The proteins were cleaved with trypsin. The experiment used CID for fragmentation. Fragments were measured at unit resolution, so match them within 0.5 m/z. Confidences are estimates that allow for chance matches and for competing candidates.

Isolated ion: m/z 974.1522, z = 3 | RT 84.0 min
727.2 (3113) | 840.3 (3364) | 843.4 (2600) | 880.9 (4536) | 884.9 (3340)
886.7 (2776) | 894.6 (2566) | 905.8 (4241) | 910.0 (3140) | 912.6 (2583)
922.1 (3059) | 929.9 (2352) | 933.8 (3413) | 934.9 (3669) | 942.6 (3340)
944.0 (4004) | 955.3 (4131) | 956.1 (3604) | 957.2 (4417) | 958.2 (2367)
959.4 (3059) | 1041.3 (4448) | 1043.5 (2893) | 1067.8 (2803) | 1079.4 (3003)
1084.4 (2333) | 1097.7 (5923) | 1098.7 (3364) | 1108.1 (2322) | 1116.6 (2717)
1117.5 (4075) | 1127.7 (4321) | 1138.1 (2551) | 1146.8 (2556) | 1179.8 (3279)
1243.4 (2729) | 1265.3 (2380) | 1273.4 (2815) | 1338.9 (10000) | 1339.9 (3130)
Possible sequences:
1) IMSENLLTSIHILNVDTADIGEYQCK	90%
PTMs: none; Calculated monoisotopic mass: 2919.4358 Da; Error: -0.4 ppm; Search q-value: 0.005; Stretches of unproven order: I1-M2, S3-I10, H11-A18, G21-K26
Matched peaks: 727.2 [y_6] | 840.3 [y_7] | 910.0 [y_16^2+] | 955.3 [y_8] | 1041.3 [b_19^2+] | 1084.4 [b_10-H2O] | 1097.7 [b_20^2+] | 1108.1 [y_20-H2O^2+] | 1338.9 [y_24^2+]